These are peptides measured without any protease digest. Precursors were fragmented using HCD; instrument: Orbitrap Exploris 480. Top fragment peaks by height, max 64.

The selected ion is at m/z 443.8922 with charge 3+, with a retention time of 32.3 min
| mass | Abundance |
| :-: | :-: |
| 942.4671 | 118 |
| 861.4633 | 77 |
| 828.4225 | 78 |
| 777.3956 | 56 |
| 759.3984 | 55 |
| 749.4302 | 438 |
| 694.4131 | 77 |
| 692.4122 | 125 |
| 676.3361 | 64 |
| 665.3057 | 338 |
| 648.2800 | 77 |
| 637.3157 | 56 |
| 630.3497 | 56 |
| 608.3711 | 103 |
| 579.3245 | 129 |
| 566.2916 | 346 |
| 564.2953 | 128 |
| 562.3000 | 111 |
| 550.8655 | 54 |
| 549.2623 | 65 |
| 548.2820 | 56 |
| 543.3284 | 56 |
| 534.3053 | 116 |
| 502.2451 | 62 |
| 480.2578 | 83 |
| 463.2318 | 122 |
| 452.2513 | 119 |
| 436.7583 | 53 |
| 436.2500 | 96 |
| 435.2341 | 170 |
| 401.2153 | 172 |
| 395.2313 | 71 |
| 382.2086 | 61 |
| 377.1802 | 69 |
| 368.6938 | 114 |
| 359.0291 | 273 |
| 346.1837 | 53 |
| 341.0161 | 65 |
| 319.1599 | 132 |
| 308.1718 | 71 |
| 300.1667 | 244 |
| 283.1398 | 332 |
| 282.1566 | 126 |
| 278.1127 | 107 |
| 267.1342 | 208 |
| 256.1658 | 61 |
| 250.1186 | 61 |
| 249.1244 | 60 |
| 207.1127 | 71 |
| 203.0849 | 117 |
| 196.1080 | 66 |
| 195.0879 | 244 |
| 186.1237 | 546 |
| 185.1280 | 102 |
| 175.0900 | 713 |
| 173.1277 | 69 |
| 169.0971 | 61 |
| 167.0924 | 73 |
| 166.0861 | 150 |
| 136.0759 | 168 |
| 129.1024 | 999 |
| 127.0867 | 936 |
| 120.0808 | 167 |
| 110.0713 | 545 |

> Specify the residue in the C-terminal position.
Phenylalanine, written F.

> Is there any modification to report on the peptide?
No, nothing to report.

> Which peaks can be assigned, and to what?
y1 = 166.0861; y2 = 267.1342; y3 = 395.2313; y4 = 452.2513; y5 = 566.2916; y7 = 828.4225; y8 = 942.4671; y10++ = 564.2953; b2 = 203.0849; b5 = 502.2451; b6 = 665.3057; y2-H2O = 249.1244; y5-H2O = 548.2820; y5-NH3 = 549.2623; b6-NH3 = 648.2800; a2 = 175.0900; a6 = 637.3157; int(GKN) = 300.1667; int(NYV) = 377.1802; int(NGKT) = 401.2153; int(GKNY) = 463.2318; imm(F) = 120.0808; imm(Y) = 136.0759

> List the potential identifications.
- AMGKNYVNGKTF (confident)
Another precursor seems to contribute: HGIVGFTR (2+, m/z 443.75): b2 = 195.0879; b3 = 308.1718; y4 = 480.2578; y5 = 579.3245; y6 = 692.4122; y7 = 749.4302